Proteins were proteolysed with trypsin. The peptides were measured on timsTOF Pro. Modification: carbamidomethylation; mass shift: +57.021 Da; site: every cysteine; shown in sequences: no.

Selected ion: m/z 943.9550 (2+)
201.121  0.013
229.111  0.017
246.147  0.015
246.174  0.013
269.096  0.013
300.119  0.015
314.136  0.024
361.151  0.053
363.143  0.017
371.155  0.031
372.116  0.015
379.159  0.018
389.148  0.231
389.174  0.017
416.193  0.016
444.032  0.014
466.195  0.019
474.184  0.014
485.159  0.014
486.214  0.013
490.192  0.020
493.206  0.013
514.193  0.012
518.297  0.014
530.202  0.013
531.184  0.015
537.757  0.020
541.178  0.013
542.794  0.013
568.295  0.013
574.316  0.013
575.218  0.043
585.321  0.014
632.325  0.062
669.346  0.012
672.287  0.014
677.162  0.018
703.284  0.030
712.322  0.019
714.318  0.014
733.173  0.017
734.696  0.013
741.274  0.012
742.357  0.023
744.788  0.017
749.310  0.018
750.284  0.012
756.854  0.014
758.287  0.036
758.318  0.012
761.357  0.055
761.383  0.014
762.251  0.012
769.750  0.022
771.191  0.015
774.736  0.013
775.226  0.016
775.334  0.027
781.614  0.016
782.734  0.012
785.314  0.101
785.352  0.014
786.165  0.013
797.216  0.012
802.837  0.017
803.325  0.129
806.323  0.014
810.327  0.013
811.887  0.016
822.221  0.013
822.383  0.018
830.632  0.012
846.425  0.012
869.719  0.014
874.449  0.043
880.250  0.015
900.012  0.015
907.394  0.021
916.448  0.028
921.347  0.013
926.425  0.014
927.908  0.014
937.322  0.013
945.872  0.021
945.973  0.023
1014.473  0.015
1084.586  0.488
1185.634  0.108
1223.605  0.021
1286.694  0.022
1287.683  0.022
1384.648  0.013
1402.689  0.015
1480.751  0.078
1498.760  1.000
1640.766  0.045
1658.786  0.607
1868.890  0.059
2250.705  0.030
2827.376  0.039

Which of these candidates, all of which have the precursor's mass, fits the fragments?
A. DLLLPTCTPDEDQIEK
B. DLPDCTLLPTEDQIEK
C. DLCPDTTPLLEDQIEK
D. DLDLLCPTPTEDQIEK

Option C, DLCPDTTPLLEDQIEK. Matched fragment ions of the b and y series: 4 for A, 5 for B, 10 for C and 3 for D.

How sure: firm, 99%
Fragment matches: 1498.760 [y13] | 1658.786 [y14] | 1084.586 [y9] | 389.148 [b3] | 803.325 [b7] | 1185.634 [y10] | 785.314 [b7-H2O] | 1480.751 [y13-H2O] | 632.325 [y5] | 361.151 [a3] | 1640.766 [y14-H2O] | 874.449 [y7] | 314.136 [internal PDT] | 1286.694 [y11] | 201.121 [a2] | 568.295 [internal PLLED] | 542.794 [y9++]